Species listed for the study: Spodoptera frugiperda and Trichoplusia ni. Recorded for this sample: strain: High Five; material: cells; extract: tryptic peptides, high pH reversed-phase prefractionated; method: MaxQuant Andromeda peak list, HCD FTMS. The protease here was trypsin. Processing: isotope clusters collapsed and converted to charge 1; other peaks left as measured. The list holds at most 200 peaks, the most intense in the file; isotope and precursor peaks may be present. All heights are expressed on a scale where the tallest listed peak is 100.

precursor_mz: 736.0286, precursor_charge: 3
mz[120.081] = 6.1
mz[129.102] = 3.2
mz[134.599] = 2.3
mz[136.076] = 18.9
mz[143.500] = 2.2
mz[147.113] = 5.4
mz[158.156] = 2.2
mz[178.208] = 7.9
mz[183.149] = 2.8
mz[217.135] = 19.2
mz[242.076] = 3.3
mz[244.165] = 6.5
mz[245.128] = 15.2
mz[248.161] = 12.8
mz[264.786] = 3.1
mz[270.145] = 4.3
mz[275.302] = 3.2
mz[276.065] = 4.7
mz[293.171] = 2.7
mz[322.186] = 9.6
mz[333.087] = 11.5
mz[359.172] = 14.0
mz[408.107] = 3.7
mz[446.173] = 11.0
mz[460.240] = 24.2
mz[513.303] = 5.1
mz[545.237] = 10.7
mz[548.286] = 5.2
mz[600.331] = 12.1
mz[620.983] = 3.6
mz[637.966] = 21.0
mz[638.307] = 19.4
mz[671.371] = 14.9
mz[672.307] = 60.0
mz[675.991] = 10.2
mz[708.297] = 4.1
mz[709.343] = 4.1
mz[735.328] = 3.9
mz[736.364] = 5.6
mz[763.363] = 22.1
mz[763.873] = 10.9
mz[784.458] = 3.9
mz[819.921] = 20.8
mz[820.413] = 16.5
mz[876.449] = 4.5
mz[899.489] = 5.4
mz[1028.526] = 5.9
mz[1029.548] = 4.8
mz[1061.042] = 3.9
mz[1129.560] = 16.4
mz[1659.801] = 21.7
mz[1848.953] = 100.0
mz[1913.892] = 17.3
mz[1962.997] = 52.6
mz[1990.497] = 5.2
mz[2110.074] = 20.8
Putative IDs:
1) DC[+57.0215]GLVYQQLTEDLASPATPK (99%)
Mods: carbamidomethylation on C2
Elemental formula: C95H152N24O34S
Monoisotopic mass: 2205.0623 Da
Source protein: Protein artichoke (LOC113496318, A0A7E5VSG8)
Protein's organism: Trichoplusia ni
Peaks accounted for: y1-H2O (129.102); imm. Y (136.076); y1 (147.113); y2 (244.165); internal-PAT (270.145); b2 (276.065); b3 (333.087); b4 (446.173); y5 (513.303); b5 (545.237); y6 (600.331); y7 (671.371); b6 (708.297); y8 (784.458); y9 (899.489); y10 (1028.526); y11 (1129.560)